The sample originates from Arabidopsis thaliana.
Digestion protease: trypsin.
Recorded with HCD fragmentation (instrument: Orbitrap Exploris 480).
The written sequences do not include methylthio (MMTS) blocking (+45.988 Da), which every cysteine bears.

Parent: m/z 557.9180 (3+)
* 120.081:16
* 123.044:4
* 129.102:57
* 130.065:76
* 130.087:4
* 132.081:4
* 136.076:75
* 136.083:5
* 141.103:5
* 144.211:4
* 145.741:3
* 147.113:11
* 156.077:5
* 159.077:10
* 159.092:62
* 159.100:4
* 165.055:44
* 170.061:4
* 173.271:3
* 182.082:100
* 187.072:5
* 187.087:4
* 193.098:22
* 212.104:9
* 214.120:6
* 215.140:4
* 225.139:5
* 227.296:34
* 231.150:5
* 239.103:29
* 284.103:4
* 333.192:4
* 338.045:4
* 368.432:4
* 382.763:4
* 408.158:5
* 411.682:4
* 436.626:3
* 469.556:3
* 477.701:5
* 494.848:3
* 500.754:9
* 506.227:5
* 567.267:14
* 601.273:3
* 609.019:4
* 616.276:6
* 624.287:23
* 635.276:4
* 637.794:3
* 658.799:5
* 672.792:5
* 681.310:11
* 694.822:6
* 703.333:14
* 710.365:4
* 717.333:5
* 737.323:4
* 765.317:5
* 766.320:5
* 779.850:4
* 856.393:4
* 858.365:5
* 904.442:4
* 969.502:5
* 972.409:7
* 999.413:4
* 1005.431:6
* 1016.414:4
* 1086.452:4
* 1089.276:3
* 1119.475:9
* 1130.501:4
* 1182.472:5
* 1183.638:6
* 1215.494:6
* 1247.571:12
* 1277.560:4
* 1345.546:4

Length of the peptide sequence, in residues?
Number of residues: 13.

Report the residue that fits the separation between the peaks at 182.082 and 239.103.
The peaks are 57.021 apart, matching glycine (G) with residue mass 57.021.

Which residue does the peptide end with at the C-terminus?
Tyrosine, Y.

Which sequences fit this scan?
- KFDDEIRNDNWGY (confidence 0.99)

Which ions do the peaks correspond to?
- 120.081: immonium F
- 136.076: immonium Y
- 159.092: immonium W
- 182.082: y1+
- 239.103: y2+
- 500.754: b8-H2O++
- 506.227: b4+
- 567.267: b9++
- 624.287: b10++
- 635.276: b5+
- 717.333: b11++
- 737.323: b12-NH3++
- 1247.571: b10+

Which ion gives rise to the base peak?
The peak at m/z 182.082 belongs to y1+, i.e. the last residue (Y), charge 1+.

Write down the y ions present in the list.
y1 and y2.

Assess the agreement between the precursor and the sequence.
By calculation the m/z is 557.9181, which means an error of -0.2 ppm.

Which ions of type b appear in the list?
b4, b5, b9, b10 and b11.